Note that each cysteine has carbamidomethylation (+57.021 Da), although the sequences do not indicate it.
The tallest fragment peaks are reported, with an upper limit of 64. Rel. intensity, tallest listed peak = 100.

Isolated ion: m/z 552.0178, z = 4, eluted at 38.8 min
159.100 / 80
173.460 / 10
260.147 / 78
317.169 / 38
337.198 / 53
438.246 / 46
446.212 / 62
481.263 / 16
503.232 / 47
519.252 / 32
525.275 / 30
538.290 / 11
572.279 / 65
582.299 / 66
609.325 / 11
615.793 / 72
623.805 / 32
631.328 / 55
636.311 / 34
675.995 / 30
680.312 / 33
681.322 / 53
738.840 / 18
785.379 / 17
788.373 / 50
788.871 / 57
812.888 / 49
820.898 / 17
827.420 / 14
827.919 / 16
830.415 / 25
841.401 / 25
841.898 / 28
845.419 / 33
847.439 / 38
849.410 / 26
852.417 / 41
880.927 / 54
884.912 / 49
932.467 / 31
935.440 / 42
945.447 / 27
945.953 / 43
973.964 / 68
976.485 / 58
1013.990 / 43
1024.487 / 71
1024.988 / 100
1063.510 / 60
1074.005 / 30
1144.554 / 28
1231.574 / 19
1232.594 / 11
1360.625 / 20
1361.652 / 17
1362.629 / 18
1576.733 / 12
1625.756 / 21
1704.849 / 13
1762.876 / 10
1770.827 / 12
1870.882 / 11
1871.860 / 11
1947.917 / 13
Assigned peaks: 519.252 (y5), 159.100 (z1 +R), 260.147 (z2 +T), 317.169 (z3 +G), 446.212 (z4 +E), 503.232 (z5 +G), 631.328 (z6 +K), 845.419 (z8 +DV), 572.279 (z11++ +NPS), 615.793 (z12++ +S), 680.312 (z13++ +E), 812.888 (z16++ +APP), 841.401 (z17++ +G), 884.912 (z18++ +S), 935.440 (z19++ +T), 675.995 (z20+++ +R), 337.198 (c2 +YR), 438.246 (c3 +T), 525.275 (c4 +S), 582.299 (c5 +G), 847.439 (c8 +APP), 976.485 (c9 +E), 1063.510 (c10 +S), 1361.652 (c13 +NPS), 681.322 (c13++), 738.840 (c14++ +D), 788.373 (c15++ +V), 852.417 (c16++ +K), 880.927 (c17++ +G), 945.447 (c18++ +E), 973.964 (c19++ +G), 1024.487 (c20++ +T), 1144.554 (z11+H), 1360.625 (z13+H), 1870.882 (z19+H), 788.871 (c15++ iso1), 841.898 (z17++ iso1), 945.953 (c18++ iso1), 1024.988 (c20++ iso1)
Putative peptide: YRTSGAPPESNPSDVKGEGTR
Estimated confidence: 99%
Modified residues: none | Error: -1.7 ppm | Cleavages seen: 16 of 20 | From protein: Neurofascin (Nfasc, Q810U3) | Order not fixed by the main ion series: A6-P8, N11-S13

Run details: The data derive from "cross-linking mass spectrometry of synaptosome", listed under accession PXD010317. Biological source: Mus musculus. The sample: run type: fraction series; strain: C57BL/6; material: hippocampus; extract: synaptosome fraction; treatment: DSSO cross-linking; fraction: SCX fraction 18. The enzyme used for digestion was trypsin. How were the spectra acquired? On LTQ Orbitrap Elite, using ETD.